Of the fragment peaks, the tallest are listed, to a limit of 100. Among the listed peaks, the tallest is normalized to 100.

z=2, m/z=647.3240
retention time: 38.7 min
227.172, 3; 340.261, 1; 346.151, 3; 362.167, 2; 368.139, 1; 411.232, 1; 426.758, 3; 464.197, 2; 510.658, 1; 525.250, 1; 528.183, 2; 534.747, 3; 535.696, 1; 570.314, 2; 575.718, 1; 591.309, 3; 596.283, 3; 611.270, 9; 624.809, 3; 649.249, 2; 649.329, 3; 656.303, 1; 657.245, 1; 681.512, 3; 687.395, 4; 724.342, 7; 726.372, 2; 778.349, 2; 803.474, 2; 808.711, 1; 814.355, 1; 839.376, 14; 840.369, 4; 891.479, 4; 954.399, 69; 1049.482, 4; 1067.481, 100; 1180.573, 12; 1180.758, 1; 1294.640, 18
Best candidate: LLLDDIFDSDK
Confidence: 0.99
Calculated monoisotopic mass: 1292.6500 Da
Precursor mass error: -12.8 ppm
Share of listed intensity explained: 75%
Cleavages seen: 7 of 10
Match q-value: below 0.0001
Order not fixed by the main ion series: D8-K11
Fragment assignments:
- 464.20: y4
- 611.27: y5
- 724.34: y6
- 839.38: y7
- 954.40: y8
- 1067.48: y9
- 1180.57: y10
- 227.17: b2
- 340.26: b3
- 570.31: b5
- 1049.48: y9-H2O
- 525.25: y9-H2O++

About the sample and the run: Organism of origin: Periconia digitata. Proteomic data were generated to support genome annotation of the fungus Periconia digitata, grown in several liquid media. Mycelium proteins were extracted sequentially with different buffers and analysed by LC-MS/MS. Sample details: strain: Y3 (CNCM I-4278); material: mycelium. Peptides were produced with trypsin as the protease. Spectra from timsTOF Pro.